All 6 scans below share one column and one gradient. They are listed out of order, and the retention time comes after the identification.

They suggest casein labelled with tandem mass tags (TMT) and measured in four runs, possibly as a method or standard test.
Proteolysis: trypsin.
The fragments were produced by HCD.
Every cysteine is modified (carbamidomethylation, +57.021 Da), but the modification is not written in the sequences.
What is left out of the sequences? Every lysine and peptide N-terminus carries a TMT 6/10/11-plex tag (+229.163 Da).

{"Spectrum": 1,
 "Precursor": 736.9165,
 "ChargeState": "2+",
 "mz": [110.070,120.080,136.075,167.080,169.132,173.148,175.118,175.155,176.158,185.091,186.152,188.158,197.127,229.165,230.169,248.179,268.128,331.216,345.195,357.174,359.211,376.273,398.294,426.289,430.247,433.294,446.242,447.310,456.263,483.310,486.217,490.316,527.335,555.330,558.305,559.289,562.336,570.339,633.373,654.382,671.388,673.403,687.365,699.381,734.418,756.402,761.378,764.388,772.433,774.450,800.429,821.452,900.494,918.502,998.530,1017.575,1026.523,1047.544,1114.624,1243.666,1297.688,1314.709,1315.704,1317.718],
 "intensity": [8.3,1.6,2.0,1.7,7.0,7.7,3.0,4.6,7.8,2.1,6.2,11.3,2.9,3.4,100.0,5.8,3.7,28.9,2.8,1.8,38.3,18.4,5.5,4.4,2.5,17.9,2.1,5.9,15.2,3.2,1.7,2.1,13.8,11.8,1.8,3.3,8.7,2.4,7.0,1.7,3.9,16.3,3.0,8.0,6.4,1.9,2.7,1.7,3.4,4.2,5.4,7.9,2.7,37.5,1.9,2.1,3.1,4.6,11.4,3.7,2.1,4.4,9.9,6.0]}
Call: EPVPSTAEGK (near certain, 99%)
What each peak is: 167.080 = int. PS-H2O, 169.132 = int. PV-CO, 185.091 = int. PS, 197.127 = int. PV, 230.169 = intact tag, 331.216 = a1, 357.174 = int. PSTA, 359.211 = b1, 376.273 = y1, 433.294 = y2, 456.263 = b2, 486.217 = int. PSTAE, 527.335 = a3, 555.330 = b3, 562.336 = y3, 633.373 = y4, 734.418 = y5, 821.452 = y6, 900.494 = y7-H2O, 918.502 = y7, 1017.575 = y8, 1114.624 = y9
Retention time: 11.9 min

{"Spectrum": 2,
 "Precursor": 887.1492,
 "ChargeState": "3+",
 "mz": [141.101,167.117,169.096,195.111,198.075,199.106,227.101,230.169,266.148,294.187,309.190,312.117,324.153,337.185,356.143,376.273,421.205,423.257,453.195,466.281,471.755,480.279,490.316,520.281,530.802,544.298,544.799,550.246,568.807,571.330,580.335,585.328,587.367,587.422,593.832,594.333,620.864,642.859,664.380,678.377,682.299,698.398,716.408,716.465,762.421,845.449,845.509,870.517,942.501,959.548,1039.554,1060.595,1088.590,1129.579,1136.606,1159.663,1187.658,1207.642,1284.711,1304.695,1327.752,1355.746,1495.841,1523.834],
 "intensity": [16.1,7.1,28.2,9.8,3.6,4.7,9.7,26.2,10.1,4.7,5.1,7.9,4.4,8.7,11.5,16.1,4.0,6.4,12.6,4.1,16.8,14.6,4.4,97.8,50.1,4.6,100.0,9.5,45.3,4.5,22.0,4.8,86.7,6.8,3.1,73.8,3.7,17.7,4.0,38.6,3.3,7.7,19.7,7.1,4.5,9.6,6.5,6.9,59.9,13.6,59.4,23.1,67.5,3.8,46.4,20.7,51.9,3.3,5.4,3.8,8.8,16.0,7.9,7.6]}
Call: KEENEVPAPAPPPEEPNK (near certain, 99%)
What each peak is: 141.101 = int. PA-CO, 167.117 = int. PP-CO, 169.096 = int. PA, 195.111 = int. PP, 199.106 = int. PE-CO, 227.101 = int. PE, 230.169 = intact tag, 266.148 = int. PAP, 294.187 = y3 2+, 324.153 = int. PPE, 337.185 = int. PAPA, 356.143 = int. PEE, 376.273 = y1, 421.205 = int. PPPE, 423.257 = b3 2+, 453.195 = int. PPEE, 471.755 = y6 2+, 480.279 = b4 2+, 490.316 = y2, 520.281 = y7 2+, 544.799 = b5 2+, 550.246 = int. PPPEE, 568.807 = y8 2+, 585.328 = b6-H2O 2+, 587.367 = y3, 587.422 = b1, 594.333 = b6 2+, 642.859 = b7 2+, 678.377 = b8 2+, 698.398 = y4-H2O, 716.408 = y4, 716.465 = b2, 762.421 = b10 2+, 845.449 = y5, 845.509 = b3, 942.501 = y6, 959.548 = b4, 1039.554 = y7, 1060.595 = a5, 1088.590 = b5, 1136.606 = y8, 1159.663 = a6, 1187.658 = b6, 1207.642 = y9, 1284.711 = b7, 1304.695 = y10, 1327.752 = a8, 1355.746 = b8, 1495.841 = a10, 1523.834 = b10
Retention time: 13.5 min

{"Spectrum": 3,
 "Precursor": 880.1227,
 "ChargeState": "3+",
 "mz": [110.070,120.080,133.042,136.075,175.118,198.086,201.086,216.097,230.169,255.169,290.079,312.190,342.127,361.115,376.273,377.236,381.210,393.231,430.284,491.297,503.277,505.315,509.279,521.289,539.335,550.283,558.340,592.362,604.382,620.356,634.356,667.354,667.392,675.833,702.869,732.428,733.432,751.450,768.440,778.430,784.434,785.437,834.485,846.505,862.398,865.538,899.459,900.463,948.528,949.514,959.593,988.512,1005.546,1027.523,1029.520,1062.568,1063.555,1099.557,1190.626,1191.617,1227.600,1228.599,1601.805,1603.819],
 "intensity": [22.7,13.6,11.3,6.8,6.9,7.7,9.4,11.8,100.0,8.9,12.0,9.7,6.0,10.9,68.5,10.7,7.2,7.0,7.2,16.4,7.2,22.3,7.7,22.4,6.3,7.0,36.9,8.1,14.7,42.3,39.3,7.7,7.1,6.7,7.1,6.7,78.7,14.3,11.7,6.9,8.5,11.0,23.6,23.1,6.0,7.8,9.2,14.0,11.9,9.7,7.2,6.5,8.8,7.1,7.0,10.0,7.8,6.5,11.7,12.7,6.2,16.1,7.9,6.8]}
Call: YQVITNGGQCEAELIVEEK (near certain, 99%)
What each peak is: 133.042 = imm. C(cam), 136.075 = imm. Y, 198.086 = int. TN-H2O, 201.086 = int. EA, 216.097 = int. TN, 230.169 = intact tag, 290.079 = int. CE, 361.115 = int. CEA, 376.273 = y1, 393.231 = b1, 503.277 = b2-H2O, 505.315 = y2, 521.289 = b2, 592.362 = a3, 620.356 = b3, 634.356 = y3, 733.432 = b4, 834.485 = b5, 846.505 = y5, 948.528 = b6, 959.593 = y6, 1005.546 = b7, 1062.568 = b8, 1190.626 = b9
Retention time: 22.6 min

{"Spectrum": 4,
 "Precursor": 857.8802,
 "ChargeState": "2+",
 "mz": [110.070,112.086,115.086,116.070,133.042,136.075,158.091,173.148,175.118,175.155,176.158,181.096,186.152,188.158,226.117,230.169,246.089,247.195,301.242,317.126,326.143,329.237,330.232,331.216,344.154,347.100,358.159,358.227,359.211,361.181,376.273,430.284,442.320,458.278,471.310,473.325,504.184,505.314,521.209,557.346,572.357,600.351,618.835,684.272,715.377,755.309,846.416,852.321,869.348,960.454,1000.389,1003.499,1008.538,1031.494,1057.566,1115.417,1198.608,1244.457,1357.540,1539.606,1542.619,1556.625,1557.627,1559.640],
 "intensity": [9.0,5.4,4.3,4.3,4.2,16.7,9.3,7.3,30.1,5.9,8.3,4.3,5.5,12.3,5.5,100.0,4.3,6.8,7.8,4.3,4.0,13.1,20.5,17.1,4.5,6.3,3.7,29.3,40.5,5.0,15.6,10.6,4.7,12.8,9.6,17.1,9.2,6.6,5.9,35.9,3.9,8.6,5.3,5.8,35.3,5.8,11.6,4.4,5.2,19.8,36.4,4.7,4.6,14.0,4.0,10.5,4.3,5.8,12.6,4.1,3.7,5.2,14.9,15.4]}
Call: QLEDMNAYCGER (near certain, 99%)
What each peak is: 112.086 = imm. R-NH3, 133.042 = imm. C(cam), 136.075 = imm. Y, 158.091 = y1-NH3, 175.118 = y1, 230.169 = intact tag, 246.089 = int. MN, 317.126 = int. MNA, 330.232 = a1, 344.154 = y3-NH3, 347.100 = int. CGE, 358.159 = int. LED, 358.227 = b1, 361.181 = y3, 471.310 = b2, 504.184 = y4-NH3, 521.209 = y4, 572.357 = a3, 600.351 = b3, 684.272 = y5, 715.377 = b4, 755.309 = y6, 846.416 = b5, 852.321 = y7-NH3, 869.348 = y7, 960.454 = b6, 1000.389 = y8, 1003.499 = a7, 1031.494 = b7, 1115.417 = y9, 1244.457 = y10, 1357.540 = y11
Retention time: 14.9 min

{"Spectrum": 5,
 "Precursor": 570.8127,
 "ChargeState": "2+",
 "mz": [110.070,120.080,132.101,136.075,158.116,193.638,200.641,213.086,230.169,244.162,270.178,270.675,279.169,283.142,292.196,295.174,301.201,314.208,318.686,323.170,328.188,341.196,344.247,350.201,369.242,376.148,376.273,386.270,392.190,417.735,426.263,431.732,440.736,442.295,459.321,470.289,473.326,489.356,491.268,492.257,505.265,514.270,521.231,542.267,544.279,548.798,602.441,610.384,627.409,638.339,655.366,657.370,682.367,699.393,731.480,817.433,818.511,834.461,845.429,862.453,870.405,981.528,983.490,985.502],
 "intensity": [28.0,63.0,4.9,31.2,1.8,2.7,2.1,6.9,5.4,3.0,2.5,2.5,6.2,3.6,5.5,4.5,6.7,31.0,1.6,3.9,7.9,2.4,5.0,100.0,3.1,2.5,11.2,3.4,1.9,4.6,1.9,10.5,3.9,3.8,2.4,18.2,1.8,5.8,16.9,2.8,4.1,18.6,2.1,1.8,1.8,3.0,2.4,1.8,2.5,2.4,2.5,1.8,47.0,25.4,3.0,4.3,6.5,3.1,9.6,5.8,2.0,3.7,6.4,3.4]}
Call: RTPDYFL (very likely, 95%)
What each peak is: 120.080 = imm. F, 132.101 = y1, 136.075 = imm. Y, 213.086 = int. PD, 230.169 = intact tag, 279.169 = y2, 341.196 = b4-H2O 2+, 350.201 = b4 2+, 376.148 = int. PDY, 386.270 = b1, 431.732 = b5 2+, 459.321 = a2, 470.289 = b2-NH3, 505.265 = b6 2+, 682.367 = b4-NH3, 699.393 = b4, 834.461 = a5, 845.429 = b5-NH3, 862.453 = b5
Retention time: 18.7 min

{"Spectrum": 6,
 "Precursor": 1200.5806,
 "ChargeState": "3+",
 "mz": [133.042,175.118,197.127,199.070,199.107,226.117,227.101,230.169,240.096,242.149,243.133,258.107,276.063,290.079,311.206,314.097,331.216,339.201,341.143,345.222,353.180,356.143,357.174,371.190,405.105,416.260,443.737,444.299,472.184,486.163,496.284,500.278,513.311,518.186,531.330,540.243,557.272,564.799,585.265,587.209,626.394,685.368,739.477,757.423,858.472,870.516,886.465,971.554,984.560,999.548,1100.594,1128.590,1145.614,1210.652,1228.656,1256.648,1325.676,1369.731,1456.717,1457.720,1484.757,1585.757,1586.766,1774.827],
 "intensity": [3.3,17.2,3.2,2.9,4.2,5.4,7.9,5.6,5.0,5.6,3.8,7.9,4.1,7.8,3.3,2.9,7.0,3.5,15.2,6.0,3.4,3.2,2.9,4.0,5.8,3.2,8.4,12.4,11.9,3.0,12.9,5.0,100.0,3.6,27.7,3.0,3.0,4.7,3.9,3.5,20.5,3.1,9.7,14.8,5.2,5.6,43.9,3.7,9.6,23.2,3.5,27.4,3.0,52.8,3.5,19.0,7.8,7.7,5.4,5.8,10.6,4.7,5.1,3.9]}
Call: TLSPEELEQLDCELQEMDPENMLLPAGLR (near certain, 99%)
What each peak is: 133.042 = imm. C(cam), 175.118 = y1, 199.107 = int. PE-CO, 226.117 = int. PAG, 227.101 = int. PE, 230.169 = intact tag, 240.096 = int. EQ-H2O, 242.149 = int. QL, 243.133 = int. EL, 258.107 = int. EQ, 276.063 = int. DC, 290.079 = int. CE, 331.216 = b1, 339.201 = int. LPAG, 341.143 = int. PEN, 345.222 = y3, 353.180 = int. LEQ-H2O, 356.143 = int. PEE, 357.174 = int. QLD, 371.190 = int. LEQ, 405.105 = int. DCE, 416.260 = y4, 444.299 = b2, 472.184 = int. PENM, 496.284 = y5-NH3, 513.311 = y5, 518.186 = int. LDCE, 531.330 = b3, 585.265 = int. PENML, 626.394 = y6, 739.477 = y7, 757.423 = b5, 858.472 = a6, 870.516 = y8, 886.465 = b6, 971.554 = a7, 984.560 = y9, 999.548 = b7, 1100.594 = a8, 1128.590 = b8, 1210.652 = y11, 1228.656 = a9, 1256.648 = b9, 1325.676 = y12, 1369.731 = b10, 1456.717 = y13, 1457.720 = y13 iso1, 1484.757 = b11, 1585.757 = y14, 1586.766 = y14 iso1
Retention time: 36.8 min